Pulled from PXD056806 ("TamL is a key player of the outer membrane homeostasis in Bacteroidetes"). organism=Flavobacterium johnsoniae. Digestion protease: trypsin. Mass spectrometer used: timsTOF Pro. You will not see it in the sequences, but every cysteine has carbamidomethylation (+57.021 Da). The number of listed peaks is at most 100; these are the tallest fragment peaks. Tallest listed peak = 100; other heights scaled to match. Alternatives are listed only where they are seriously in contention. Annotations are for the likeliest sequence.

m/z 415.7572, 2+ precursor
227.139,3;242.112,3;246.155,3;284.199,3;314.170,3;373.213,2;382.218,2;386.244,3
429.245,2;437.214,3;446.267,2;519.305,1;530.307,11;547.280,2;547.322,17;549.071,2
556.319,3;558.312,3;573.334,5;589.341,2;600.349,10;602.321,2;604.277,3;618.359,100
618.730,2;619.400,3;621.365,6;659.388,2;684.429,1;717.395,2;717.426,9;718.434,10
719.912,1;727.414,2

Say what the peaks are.
y2 = 246.155; y4 = 446.267; y5 = 547.322; y6 = 618.359; y7 = 717.426; b3 = 284.199; y4-NH3 = 429.245; y6-H2O = 600.349

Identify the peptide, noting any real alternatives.
LVATSIAR
Confidence: near certain
Not ruled out: none